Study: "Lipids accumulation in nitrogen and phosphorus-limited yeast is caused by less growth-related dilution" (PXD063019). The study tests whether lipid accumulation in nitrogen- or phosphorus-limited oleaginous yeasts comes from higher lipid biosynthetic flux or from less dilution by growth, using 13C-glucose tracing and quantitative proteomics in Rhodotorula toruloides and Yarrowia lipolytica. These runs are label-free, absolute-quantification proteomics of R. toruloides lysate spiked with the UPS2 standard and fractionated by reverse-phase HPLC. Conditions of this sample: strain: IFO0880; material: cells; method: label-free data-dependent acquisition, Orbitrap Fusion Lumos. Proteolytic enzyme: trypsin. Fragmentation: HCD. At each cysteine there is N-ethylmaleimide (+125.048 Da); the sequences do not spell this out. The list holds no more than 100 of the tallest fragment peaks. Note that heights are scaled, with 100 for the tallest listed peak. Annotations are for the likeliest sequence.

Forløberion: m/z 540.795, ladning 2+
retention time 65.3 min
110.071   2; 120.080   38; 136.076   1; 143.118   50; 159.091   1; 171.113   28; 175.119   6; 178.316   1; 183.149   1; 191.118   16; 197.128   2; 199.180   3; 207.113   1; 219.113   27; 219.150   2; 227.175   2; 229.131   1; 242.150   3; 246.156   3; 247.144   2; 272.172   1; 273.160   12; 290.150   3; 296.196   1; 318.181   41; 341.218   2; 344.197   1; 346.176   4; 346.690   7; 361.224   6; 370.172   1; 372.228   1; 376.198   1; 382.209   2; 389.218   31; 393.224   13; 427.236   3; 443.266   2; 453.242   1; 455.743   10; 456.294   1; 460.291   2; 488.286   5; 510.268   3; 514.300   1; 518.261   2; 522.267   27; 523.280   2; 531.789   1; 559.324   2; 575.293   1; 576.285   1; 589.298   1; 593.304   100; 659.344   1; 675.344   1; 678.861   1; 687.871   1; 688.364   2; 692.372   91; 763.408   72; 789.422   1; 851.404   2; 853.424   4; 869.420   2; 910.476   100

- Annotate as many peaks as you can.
  120.080: imm. F; 143.118: a2; 171.113: b2; 175.119: y1; 191.118: int(FA-CO); 219.113: int(FA); 219.150: int(VF-CO); 229.131: y2-NH3; 242.150: int(AVA); 246.156: y2; 247.144: int(VF); 318.181: b3; 346.690: y6 2+; 361.224: a4; 376.198: y3-NH3; 382.209: y7 2+; 389.218: b4; 393.224: y3; 455.743: y8 2+; 460.291: a5; 488.286: b5; 522.267: y4; 531.789: precursor-H2O 2+; 559.324: b6; 575.293: y5-H2O; 593.304: y5; 675.344: y6-NH3; 688.364: b7; 692.372: y6; 763.408: y7; 910.476: y8

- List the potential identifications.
  1. AVFAVAEFAR (0.99)

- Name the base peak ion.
  The peak at m/z 910.476 is y8: the last 8 residues (FAVAEFAR), charge 1+.